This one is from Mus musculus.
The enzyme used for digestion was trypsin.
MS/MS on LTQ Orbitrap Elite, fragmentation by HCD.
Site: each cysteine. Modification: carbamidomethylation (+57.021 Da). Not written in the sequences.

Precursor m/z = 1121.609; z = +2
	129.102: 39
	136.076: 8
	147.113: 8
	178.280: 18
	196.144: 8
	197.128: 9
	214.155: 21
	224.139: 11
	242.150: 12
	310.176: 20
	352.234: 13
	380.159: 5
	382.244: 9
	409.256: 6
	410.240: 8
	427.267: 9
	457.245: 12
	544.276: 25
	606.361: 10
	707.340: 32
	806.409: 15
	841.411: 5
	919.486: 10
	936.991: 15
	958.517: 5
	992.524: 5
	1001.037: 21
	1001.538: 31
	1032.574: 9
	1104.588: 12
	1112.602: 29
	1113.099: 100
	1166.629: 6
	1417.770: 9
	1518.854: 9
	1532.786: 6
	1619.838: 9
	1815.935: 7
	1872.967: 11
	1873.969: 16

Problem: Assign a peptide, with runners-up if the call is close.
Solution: QLKGPVSDQEKLLVYSFYK [99%]

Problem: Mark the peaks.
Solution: {"y1": 147.113, "y2": 310.176, "y3": 457.245, "y4": 544.276, "y5": 707.340, "y6": 806.409, "y7": 919.486, "y8": 1032.574, "y11": 1417.770, "y12": 1532.786, "y13": 1619.838, "y16": 1872.967, "y16^2": 936.991, "y17^2": 1001.037, "b2": 242.150, "b4": 427.267, "y1-H2O": 129.102, "y17-NH3^2": 992.524, "b2-H2O": 224.139, "b3-H2O": 352.234, "b4-H2O": 409.256, "b4-NH3": 410.240, "b6-NH3": 606.361, "b14-NH3": 1518.854, "b17-NH3^2": 958.517, "a2": 214.155, "prec-H2O^2": 1112.602, "prec-NH3^2": 1113.099, "int PV": 197.128, "int KGPV": 382.244, "Y immonium": 136.076, "y17^2 iso1": 1001.538, "y16 iso1": 1873.969}